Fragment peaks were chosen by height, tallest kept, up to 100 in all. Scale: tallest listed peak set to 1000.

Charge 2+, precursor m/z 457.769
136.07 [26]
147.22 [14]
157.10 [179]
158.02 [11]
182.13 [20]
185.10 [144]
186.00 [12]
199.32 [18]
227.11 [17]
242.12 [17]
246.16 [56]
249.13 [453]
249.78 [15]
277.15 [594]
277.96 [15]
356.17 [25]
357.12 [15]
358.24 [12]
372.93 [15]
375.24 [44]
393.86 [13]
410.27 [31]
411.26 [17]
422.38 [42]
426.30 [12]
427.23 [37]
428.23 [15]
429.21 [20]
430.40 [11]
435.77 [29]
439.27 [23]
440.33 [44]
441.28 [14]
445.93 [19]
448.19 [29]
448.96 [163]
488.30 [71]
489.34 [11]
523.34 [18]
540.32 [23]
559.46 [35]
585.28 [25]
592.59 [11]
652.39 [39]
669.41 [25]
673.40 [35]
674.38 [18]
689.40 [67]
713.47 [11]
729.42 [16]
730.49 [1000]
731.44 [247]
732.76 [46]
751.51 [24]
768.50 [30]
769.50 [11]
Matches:
1) AIGNALEVK - near certain, 99%
Calculated mass: 913.5233 Da
Explained intensity: 58%
Bonds covered: 8 of 8
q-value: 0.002
Neutral mass: 913.523 Da
Order not fixed by the main ion series: none
Interpreted peaks:
a2 157.10
b2 185.10
y2 246.16
b4 356.17
y3 375.24
b5-NH3 410.27
y8++ 422.38
b5 427.23
b5 M+1 428.23
precursor-H2O++ 448.96
y4 488.30
y4 M+1 489.34
b6 540.32
y5 559.46
b7-NH3 652.39
b7 669.41
y6 673.40
y6 M+1 674.38
y7 730.49
y7 M+1 731.44
b8-NH3 751.51
b8 768.50
b8 M+1 769.50

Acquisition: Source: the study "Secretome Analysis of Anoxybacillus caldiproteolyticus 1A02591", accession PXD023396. The sample comes from Thermaerobacillus caldiproteolyticus. Culture supernatant after 12 h at 55°C in casein medium; proteins precipitated with TCA/acetone, denatured in guanidine-HCl, reduced, alkylated, trypsin digested, ZipTip C18 desalted; LC-MS/MS on LTQ Orbitrap Elite. Recorded for this sample: strain: 1A02591; material: culture supernatant (secretome); medium: casein medium (0.3% casein, 0.2% yeast extract, artificial seawater, pH 7.5); time: 12 h growth at 55°C; extract: TCA/acetone precipitated proteins, trypsin digest; genome: JAEILW000000000. The protease here was trypsin. Acquired on LTQ Orbitrap Elite with CID. Expect fragment mass errors of up to 0.5 m/z.